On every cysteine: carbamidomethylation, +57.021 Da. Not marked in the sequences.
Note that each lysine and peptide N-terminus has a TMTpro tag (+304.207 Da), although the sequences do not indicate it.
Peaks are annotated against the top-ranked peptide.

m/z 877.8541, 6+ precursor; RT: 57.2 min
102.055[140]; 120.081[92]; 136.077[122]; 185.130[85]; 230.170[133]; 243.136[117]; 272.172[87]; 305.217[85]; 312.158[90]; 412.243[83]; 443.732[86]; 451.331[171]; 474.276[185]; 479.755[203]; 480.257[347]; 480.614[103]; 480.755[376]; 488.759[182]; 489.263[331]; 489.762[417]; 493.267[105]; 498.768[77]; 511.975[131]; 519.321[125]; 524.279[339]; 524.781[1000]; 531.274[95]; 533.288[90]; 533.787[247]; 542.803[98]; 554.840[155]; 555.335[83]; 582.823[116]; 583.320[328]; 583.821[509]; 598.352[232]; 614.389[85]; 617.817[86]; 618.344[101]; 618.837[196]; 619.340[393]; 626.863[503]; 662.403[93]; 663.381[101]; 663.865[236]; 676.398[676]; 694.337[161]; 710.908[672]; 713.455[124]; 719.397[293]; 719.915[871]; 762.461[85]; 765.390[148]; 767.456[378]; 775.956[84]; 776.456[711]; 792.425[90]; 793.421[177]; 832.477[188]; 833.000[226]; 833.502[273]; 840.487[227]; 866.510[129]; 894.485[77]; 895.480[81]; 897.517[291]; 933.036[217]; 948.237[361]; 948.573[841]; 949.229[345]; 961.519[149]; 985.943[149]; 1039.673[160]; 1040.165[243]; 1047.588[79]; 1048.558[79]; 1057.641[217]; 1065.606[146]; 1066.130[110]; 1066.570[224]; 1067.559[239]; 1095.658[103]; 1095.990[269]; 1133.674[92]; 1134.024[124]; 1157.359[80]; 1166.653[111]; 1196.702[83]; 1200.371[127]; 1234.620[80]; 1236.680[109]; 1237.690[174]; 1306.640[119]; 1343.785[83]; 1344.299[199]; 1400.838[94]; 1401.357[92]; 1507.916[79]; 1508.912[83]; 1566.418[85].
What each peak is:
451.331 y1+
614.389 y2+
713.455 y3+
1166.653 y7+
1039.673 y12++
948.237 y19+++
985.943 y20+++
1095.658 y23+++
519.321 b4++
554.840 b5++
598.352 b6++
626.863 b7++
676.398 b8++
719.915 b9++
776.456 b10++
833.000 b11++
897.517 b12++
933.036 b13++
618.344 b7-NH3++
710.908 b9-H2O++
767.456 b10-H2O++
102.055 Imm-E
136.077 Imm-Y
305.217 cleaved tag
833.502 b11++ isotope
948.573 y19+++ isotope
1095.990 y23+++ isotope
Candidates, best first:
1) KEGNASGVSLLEALDTILPPTRPTDKPLRLPLQDVYK	high, 90%
Modified residues: only the fixed ones
Mass error: +5.0 ppm
Cleavages seen: 18 of 36
Protein: Elongation factor 1-alpha 2 (Eef1a2, P62631)
Residues: 219-255
Protein's organism: Mus musculus
Precursor neutral mass: 5261.081 Da

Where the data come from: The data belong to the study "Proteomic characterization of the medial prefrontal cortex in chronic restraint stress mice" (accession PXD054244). Organism of origin: Mus musculus. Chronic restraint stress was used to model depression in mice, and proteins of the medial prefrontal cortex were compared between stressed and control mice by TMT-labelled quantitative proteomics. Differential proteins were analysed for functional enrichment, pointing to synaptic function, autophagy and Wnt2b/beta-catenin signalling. Experimental condition: material: medial prefrontal cortex. The proteins underwent trypsin digestion. Analysis was carried out on Orbitrap Fusion Lumos.